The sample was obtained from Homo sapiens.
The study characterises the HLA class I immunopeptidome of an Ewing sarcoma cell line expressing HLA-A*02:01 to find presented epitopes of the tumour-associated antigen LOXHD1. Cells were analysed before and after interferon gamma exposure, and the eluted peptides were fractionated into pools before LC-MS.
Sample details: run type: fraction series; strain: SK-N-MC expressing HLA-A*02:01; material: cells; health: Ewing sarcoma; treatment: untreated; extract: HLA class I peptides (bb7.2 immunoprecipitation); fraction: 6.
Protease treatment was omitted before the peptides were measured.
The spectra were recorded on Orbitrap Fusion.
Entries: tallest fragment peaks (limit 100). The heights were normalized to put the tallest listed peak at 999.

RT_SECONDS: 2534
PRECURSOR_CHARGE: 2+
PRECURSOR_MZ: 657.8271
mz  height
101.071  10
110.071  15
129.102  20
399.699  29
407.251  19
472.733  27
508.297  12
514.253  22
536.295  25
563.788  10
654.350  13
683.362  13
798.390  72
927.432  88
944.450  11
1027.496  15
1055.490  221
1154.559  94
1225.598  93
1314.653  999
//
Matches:
1. RLHEFDEQVAA 99%
Modifications: none; Precursor mass error: +2.5 ppm; Intensity explained: 39%; Protein match: E3 ubiquitin-protein ligase HERC2 (HERC2, O95714); Location: 4638-4648; Taxon: Homo sapiens; Neutral mass: 1313.640 Da; Residues whose order the peaks leave open: R1-H3
Peaks accounted for:
* 407.251 = b3
* 536.295 = b4
* 683.362 = b5
* 798.390 = b6
* 399.699 = b6++
* 927.432 = b7
* 1055.490 = b8
* 1154.559 = b9
* 1225.598 = b10
* 508.297 = a4
* 1027.496 = a8
* 101.071 = immonium Q
* 110.071 = immonium H